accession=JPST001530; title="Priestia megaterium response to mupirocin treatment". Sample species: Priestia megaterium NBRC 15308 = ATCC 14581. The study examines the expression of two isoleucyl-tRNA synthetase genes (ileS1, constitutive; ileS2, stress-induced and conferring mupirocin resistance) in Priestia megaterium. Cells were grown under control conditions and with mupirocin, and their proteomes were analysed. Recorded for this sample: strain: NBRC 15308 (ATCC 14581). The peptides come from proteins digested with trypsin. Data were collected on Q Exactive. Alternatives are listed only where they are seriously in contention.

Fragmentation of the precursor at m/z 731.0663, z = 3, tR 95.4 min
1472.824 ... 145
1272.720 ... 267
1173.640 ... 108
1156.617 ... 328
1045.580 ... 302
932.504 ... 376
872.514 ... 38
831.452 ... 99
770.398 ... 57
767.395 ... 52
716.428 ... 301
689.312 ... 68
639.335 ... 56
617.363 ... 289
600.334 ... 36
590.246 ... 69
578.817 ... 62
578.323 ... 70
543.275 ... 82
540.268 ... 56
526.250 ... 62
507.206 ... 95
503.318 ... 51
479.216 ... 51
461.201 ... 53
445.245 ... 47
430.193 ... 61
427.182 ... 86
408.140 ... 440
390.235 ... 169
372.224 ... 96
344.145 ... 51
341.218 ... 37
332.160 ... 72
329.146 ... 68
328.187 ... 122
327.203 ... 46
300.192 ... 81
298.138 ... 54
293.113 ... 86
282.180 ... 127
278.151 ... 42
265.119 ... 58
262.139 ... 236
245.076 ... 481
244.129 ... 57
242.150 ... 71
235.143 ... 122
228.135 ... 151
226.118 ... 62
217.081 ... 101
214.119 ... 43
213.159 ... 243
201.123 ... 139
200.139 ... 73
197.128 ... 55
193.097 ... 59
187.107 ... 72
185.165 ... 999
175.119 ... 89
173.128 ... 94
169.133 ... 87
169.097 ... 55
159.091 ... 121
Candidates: {"LVDEYVSLVQLTDVNIKDK": "99%"}
Modified residues: none | Elemental formula: C98H163N23O33 | Theoretical neutral mass: 2190.1784 Da | Share of listed intensity explained: 80% | Cleavages seen: 13 of 18 | From protein: Pur operon repressor PurR (purR, A0A0B6AFF7) | Position in protein: 242-260 | Taxon: Priestia megaterium | Residues the ladder does not order: L1-V2, E4-V6, S7-L8, D18-K19
Ions assigned:
1472.824 ... 145 y13
1272.720 ... 267 y11
1173.640 ... 108 y10
1156.617 ... 328 y10-NH3
1045.580 ... 302 y9
932.504 ... 376 y8
872.514 ... 38 ?
831.452 ... 99 y7
770.398 ... 57 ?
767.395 ... 52 ?
716.428 ... 301 y6
689.312 ... 68 ?
639.335 ... 56 ?
617.363 ... 289 y5
600.334 ... 36 y5-NH3
590.246 ... 69 ?
578.817 ... 62 y10-NH3^2+
578.323 ... 70 y10-H2O^2+
543.275 ... 82 ?
540.268 ... 56 ?
526.250 ... 62 ?
507.206 ... 95 int VDEY
503.318 ... 51 y4
479.216 ... 51 int EYVS
461.201 ... 53 ?
445.245 ... 47 ?
430.193 ... 61 int TDVN
427.182 ... 86 ?
408.140 ... 440 int DEY
390.235 ... 169 y3
372.224 ... 96 y3-H2O
344.145 ... 51 int VDE
341.218 ... 37 int LVQ
332.160 ... 72 ?
329.146 ... 68 int DVN
328.187 ... 122 b3
327.203 ... 46 int VNI
300.192 ... 81 a3
298.138 ... 54 ?
293.113 ... 86 int EY
282.180 ... 127 ?
278.151 ... 42 ?
265.119 ... 58 int EY-CO
262.139 ... 236 y2
245.076 ... 481 int DE
244.129 ... 57 y2-H2O
242.150 ... 71 int QL
235.143 ... 122 ?
228.135 ... 151 int VQ
226.118 ... 62 ?
217.081 ... 101 int TD
214.119 ... 43 int VN
213.159 ... 243 b2
201.123 ... 139 int SL
200.139 ... 73 int VQ-CO
197.128 ... 55 ?
193.097 ... 59 ?
187.107 ... 72 y3-NH3^2+
185.165 ... 999 a2
175.119 ... 89 ?
173.128 ... 94 int SL-CO
169.133 ... 87 ?
169.097 ... 55 ?
159.091 ... 121 ?